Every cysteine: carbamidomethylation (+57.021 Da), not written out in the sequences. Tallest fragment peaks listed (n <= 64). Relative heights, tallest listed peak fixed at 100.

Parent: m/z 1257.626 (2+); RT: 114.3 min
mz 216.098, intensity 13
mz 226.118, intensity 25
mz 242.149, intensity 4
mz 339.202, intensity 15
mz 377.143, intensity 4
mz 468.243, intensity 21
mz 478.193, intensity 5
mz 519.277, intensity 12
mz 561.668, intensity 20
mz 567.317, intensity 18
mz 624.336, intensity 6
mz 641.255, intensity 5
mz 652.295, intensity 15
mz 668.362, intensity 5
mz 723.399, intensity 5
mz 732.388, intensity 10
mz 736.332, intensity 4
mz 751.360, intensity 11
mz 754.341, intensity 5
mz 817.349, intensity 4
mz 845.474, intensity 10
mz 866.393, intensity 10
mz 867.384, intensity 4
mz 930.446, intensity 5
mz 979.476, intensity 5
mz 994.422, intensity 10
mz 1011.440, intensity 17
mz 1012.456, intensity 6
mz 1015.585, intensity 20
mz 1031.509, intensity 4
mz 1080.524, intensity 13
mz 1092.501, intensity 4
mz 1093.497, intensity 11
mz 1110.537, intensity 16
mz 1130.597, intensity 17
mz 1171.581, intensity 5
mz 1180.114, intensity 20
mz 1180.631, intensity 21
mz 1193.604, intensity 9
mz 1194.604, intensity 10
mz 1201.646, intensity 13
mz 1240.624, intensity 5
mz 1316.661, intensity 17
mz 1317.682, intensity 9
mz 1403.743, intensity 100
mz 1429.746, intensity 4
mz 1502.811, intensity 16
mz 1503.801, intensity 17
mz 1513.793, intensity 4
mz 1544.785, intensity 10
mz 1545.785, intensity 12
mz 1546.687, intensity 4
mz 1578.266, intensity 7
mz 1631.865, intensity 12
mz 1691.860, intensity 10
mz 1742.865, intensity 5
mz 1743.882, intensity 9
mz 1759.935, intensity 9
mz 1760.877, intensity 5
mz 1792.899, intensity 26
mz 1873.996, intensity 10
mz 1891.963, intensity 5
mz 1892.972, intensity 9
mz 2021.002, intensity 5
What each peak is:
b2 216.10
int NFD 377.14
b4 478.19
b5 641.26
y5 652.30
b6-18 736.33
y6 751.36
b6 754.34
y7 866.39
y8 979.48
b8-17 994.42
b8 1011.44
y9 1080.52
b9-18 1092.50
b9-17 1093.50
y10 1193.60
y10 iso1 1194.60
y12 1403.74
y13 1502.81
y13 iso1 1503.80
y14 1631.87
y15-17 1742.87
y15-17 iso1 1743.88
y15 1759.94
Peptide: TNFDYLQEVPILTLDVNEDFK at M+1 [90%]
Modified residues: none; Share of listed intensity explained: 43%; Cleavages seen: 13 of 20; Measured neutral mass: 2513.237 Da (M+1 peak)
Probable second peptide in the scan: GVPQIEVTFDIDANGILNVSAVDK [z=2] - y5 519.28, b6 624.34, b7 723.40, y7 732.39, y8 845.47, y10 1015.59

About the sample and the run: organism=Homo sapiens. Experimental condition: strain: NB4; material: cells; medium: RPMI-1640; method: label-free nanoLC-MS/MS, Q Exactive, Top10 HCD. The protein sample was treated with trypsin for digestion. Fragmentation | HCD.